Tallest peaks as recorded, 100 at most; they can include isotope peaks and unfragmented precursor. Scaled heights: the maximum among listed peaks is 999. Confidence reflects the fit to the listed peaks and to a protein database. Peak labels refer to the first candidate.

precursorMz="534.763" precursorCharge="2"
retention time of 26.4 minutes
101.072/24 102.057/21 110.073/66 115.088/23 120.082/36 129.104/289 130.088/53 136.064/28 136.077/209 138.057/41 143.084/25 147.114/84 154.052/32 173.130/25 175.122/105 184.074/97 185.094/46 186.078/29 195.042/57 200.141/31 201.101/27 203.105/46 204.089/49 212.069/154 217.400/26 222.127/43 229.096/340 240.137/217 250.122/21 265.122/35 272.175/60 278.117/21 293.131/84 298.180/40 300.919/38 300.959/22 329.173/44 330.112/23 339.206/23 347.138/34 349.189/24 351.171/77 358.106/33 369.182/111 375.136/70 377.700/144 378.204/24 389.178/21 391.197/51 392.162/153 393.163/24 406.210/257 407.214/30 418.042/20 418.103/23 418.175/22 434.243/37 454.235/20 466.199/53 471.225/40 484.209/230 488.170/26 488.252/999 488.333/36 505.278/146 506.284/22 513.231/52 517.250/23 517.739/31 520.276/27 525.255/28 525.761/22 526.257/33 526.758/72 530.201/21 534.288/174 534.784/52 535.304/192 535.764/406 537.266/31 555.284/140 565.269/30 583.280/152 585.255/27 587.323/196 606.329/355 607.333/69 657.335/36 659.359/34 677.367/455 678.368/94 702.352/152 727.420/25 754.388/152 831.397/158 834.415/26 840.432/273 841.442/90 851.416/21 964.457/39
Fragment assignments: 136.077 is immonium Y | 175.122 is y1 | 201.101 is a2 | 212.069 is b2-NH3 | 229.096 is b2 | 250.122 is NY-CO internal | 278.117 is NY internal | 349.189 is y3 | 375.136 is b3-NH3 | 392.162 is b3 | 393.163 is b3 iso1 | 406.210 is y4 | 407.214 is y4 iso1 | 488.252 is y5-NH3 | 505.278 is y5 | 506.284 is y5 iso1 | 606.329 is y6 | 607.333 is y6 iso1 | 659.359 is y7-H2O | 677.367 is y7 | 678.368 is y7 iso1 | 840.432 is y8 | 841.442 is y8 iso1
ID: NNYATVGSSR (prob. 99%)
Modified residues: none | Theoretical neutral mass: 1067.4996 Da | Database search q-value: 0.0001 | Stretches of unproven order: none

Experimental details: Recorded for this sample: material: bacterial cells; medium: meat simulation medium; time: exponential growth phase. Digestion of the proteins employed trypsin. Instrument: Q Exactive HF-X; fragmentation: HCD.